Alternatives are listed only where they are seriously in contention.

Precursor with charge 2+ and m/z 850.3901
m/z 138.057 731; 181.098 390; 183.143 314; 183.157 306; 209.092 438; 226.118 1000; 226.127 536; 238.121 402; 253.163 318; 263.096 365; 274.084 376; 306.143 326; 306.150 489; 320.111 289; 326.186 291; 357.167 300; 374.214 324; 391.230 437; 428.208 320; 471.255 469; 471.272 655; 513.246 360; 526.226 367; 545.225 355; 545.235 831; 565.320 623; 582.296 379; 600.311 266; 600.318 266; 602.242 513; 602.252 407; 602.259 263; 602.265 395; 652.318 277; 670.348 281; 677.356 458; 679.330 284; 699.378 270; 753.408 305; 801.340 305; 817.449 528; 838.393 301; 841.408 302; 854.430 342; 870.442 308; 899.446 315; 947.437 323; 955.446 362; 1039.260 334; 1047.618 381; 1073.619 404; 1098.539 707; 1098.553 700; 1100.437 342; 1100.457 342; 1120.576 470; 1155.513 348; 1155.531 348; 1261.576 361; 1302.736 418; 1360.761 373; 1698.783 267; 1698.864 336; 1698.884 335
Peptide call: EPPLYPMAGAAGPQGDE [probable]
Mods: none
Molecular formula: C74H110N18O26S
Monoisotopic mass: 1698.7559 Da
Precursor error: +5.7 ppm
Share of listed intensity explained: 18%
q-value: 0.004
Measured neutral mass: 1698.766 Da
Residues whose order the peaks leave open: E1-Y5, P6-A8, G9-A11, P13-Q14, G15-E17
What each peak is: b11 = 1098.539, y6 = 602.242, b2-H2O = 209.092, b5-H2O = 582.296, y5 = 545.225, b12 = 1155.531, y12 = 1100.457, b3-H2O = 306.143, b8 = 899.446, y9 = 801.340, y3 = 320.111, b5 = 600.311

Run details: In terms of species, the sample is from Homo sapiens. Experimental condition: run type: fraction series; strain: IHW09043; material: HLA-homozygous B lymphoblastoid cells; medium: RPMI with 15% fetal bovine serum and sodium pyruvate; extract: HLA-DQ-bound peptides (SPVL3 antibody affinity eluate); fraction: RP-HPLC fraction 21. The peptides went into the measurement without being digested by a protease. Instrument = TripleTOF 5600.